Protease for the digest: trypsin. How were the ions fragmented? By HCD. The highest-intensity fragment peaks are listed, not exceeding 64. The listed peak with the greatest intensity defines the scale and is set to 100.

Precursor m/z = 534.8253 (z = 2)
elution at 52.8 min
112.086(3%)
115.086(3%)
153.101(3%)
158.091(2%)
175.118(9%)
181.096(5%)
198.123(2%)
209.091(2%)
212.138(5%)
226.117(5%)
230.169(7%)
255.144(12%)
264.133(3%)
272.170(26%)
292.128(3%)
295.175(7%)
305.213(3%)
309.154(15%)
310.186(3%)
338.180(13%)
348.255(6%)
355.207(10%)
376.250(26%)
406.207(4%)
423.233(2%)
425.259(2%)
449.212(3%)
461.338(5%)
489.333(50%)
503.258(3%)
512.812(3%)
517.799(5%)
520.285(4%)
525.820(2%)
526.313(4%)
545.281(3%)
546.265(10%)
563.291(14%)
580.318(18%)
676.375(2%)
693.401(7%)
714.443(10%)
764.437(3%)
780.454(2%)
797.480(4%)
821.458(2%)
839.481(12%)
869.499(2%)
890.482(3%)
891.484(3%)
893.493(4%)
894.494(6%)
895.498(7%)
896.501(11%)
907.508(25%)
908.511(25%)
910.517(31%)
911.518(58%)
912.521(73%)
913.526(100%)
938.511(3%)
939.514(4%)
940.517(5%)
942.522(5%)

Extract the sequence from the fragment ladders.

The precursor ion at m/z 534.8253 carries charge 2+, so its neutral mass is 1067.636 Da.

y ladder, read from the C-terminal end, beginning with water plus a proton (19.018):
y1 175.118: +156.100 = R
y2 272.170: +97.052 = P
y3 355.207: +83.037 = T(-18.01)
y5 580.318: +225.111 = possibly P + Q (order not shown)
y6 693.401: +113.083 = L/I
Taking the last y ion from MH+ leaves 375.24 = A with the terminal +304.21

b series | from N-terminus | start H+ (1.007):
b1 376.250: +375.243 = A with the terminal +304.21
b2 489.333: +113.083 = L/I
b4 714.443: +225.110 = possibly P + Q (order not shown)
b5 797.480: +83.037 = T(-18.01)
From the last b ion to the whole peptide (MH+, less water): 253.15 = possibly P + R (order not shown)

Together the steps give [+304.2071]-AL<gap 225.110>T[-18.0106]PR, with each open stretch written as its mass. L stands for leucine or isoleucine, which have the same mass.

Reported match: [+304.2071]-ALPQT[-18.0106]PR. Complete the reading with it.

PQ accounts for the 225.110 gap (calc. 225.111).
The whole peptide comes to 1067.641 Da, against 1067.636 measured.

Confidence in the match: high
Fragment annotation:
112.09 R-NH3 immonium
158.09 y1-NH3
175.12 y1
255.14 y2-NH3
272.17 y2
305.21 whole tag
309.15 int. PQT[-18.0106]
338.18 y3-NH3
348.26 a1
355.21 y3
376.25 b1
406.21 int. PQT[-18.0106]P
461.34 a2
489.33 b2
525.82 prec-H2O++
526.31 prec-NH3++
563.29 y5-NH3
580.32 y5
676.38 y6-NH3
693.40 y6
714.44 b4
780.45 b5-NH3
797.48 b5